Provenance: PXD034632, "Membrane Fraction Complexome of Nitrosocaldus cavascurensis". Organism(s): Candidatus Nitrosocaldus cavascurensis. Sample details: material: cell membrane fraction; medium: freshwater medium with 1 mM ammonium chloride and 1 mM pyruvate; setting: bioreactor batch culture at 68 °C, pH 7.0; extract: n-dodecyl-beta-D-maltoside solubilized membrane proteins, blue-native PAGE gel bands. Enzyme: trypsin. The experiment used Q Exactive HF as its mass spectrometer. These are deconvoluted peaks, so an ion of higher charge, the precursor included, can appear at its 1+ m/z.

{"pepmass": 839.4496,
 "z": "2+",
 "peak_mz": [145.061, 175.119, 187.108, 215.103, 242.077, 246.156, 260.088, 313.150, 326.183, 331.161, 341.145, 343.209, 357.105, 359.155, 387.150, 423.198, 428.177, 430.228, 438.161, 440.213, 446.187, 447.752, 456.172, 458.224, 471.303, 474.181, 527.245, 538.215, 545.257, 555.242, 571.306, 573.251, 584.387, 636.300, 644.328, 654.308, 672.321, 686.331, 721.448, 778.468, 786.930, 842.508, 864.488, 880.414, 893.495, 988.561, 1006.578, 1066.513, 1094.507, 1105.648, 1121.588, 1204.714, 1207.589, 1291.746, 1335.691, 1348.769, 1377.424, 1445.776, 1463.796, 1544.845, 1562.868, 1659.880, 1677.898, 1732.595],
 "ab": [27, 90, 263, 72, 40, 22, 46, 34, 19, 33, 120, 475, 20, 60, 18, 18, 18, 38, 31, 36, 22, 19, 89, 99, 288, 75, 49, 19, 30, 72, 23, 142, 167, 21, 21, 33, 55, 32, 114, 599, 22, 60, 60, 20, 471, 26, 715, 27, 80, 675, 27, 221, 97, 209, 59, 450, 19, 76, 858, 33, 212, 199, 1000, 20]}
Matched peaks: 175.119 (y1); 246.156 (y2); 343.209 (y3); 471.303 (y4); 584.387 (y5); 721.448 (y6); 778.468 (y7); 893.495 (y8); 1006.578 (y9); 1105.648 (y10); 1204.714 (y11); 1291.746 (y12); 1348.769 (y13); 1463.796 (y14); 1562.868 (y15); 215.103 (b2); 387.150 (b4); 474.181 (b5); 573.251 (b6); 672.321 (b7); 1094.507 (b11); 1207.589 (b12); 1335.691 (b13); 326.183 (y3-NH3); 988.561 (y9-H2O); 1445.776 (y14-H2O); 1544.845 (y15-H2O); 456.172 (b5-H2O); 555.242 (b6-H2O); 654.308 (b7-H2O); 187.108 (a2); 359.155 (a4); 446.187 (a5); 545.257 (a6); 644.328 (a7); 1066.513 (a11); 1677.898 (prec); 145.061 (int GS); 242.077 (int N[+0.9840]GS-H2O); 260.088 (int N[+0.9840]GS); 423.198 (int IDGH)
Putative IDs:
1. DVN[+0.9840]GSVVIDGHIKPAR 99%
PTMs: deamidation on N3
Calculated mass: 1676.8846 Da
Intensity explained: 89%
Species: Candidatus Nitrosocaldus
Measured neutral mass: 1676.885 Da